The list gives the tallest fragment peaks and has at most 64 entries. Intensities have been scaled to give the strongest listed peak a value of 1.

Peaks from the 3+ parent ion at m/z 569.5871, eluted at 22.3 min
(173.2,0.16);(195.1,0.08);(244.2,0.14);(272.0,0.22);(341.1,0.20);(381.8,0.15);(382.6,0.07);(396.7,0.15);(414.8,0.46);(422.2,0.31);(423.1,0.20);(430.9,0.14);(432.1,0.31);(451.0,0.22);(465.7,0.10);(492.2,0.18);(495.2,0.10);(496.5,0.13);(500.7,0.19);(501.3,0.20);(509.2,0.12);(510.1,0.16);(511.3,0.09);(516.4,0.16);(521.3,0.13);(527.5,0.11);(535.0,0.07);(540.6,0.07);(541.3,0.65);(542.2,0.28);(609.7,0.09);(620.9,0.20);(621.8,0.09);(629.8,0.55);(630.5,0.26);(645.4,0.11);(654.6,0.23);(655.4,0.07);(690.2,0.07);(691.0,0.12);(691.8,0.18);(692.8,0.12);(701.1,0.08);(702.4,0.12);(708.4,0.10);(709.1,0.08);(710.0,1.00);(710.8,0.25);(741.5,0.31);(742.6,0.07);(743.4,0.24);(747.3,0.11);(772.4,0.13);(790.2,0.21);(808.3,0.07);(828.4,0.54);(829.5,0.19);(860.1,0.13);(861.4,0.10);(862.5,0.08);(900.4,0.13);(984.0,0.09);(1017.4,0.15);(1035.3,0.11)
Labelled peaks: b2-17 272.0; y3 341.1; y8(2+) 414.8; b3-17 432.1; y10(2+) 500.7; y5 541.3; y5+i 542.2; y12(2+) 629.8; y6 654.6; y6+i 655.4; b5-17 690.2; y13(2+) 710.0; y7 741.5; y7+i 742.6; b13-18(2+) 743.4; b6-18 or y14(2+) 790.2; b6 808.3; y8 828.4; y8+i 829.5
Candidates:
1. QC[Carbamidomethyl]C[Carbamidomethyl]EETASSISLHGK [0.99]
Modifications: carbamidomethylation on C2 and carbamidomethylation on C3; Formula: C67H111N21O27S2; Explained intensity: 49%; Bonds covered: 9 of 14; Taxon: Homo sapiens; Peptide ends: one end was not made by the enzyme

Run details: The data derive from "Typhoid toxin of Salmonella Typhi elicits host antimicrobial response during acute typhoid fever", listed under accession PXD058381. The sample comes from Homo sapiens. The sample: material: blood plasma, immunodepleted of 14 abundant proteins. The enzyme used for digestion was trypsin. Fragmentation: CID; instrument: LTQ Orbitrap Elite. Expect fragment mass errors of up to 0.5 m/z.